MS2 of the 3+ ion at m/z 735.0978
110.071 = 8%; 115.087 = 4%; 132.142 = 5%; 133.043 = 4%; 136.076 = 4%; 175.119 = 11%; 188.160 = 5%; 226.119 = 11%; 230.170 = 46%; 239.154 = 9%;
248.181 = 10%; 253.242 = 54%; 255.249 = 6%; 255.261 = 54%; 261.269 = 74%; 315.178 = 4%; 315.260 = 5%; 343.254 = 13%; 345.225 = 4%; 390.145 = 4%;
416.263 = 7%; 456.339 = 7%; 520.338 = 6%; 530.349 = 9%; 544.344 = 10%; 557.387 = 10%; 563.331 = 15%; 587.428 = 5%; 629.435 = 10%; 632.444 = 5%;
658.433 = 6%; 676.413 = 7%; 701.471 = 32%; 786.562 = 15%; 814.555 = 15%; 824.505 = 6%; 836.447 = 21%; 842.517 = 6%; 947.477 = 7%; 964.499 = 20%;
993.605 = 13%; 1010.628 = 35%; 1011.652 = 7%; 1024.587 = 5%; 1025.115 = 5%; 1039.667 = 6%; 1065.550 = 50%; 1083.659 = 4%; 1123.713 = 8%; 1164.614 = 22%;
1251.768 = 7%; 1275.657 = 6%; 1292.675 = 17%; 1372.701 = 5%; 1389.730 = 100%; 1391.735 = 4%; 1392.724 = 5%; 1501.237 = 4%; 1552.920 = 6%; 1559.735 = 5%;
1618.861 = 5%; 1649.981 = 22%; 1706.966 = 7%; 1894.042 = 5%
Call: [TMT6plex]-K[TMT6plex]NIPQVTQC[Carbamidomethyl]IFALGR
Certainty: 0.99
PTMs: a TMT 6/10/11-plex tag on the N-terminus, a TMT 6/10/11-plex tag on K1 and carbamidomethylation on C9
Mass error: +0.1 ppm
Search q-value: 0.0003
Source protein: Transgelin (MGAL_10B015749, A0A8B6CXE7)
Location: 96-110
Species: Mytilus galloprovincialis
Peak annotations: 133.043 [imm(C(cam))] | 175.119 [y1] | 226.119 [internal PQ] | 230.170 [intact tag] | 345.225 [y3] | 390.145 [internal TQC[Carbamidomethyl]] | 416.263 [y4] | 520.338 [b5++] | 563.331 [y5] | 587.428 [b1] | 676.413 [y6] | 701.471 [b2] | 786.562 [a3] | 814.555 [b3] | 836.447 [y7] | 947.477 [y8-NH3] | 964.499 [y8] | 1039.667 [b5] | 1065.550 [y9] | 1164.614 [y10] | 1275.657 [y11-NH3] | 1292.675 [y11] | 1372.701 [y12-NH3] | 1389.730 [y12]

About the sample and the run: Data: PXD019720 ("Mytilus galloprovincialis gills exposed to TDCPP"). The specimen is from Mytilus galloprovincialis. Experimental condition: run type: fraction series; material: gills; mixed conditions: control, solvent control (acetone) and TDCPP 10 µg/L at 7 and 28 days; extract: high pH reversed-phase peptide fraction; fraction: fraction 8. The protease here was trypsin. Instrument for these spectra: LTQ Orbitrap Elite.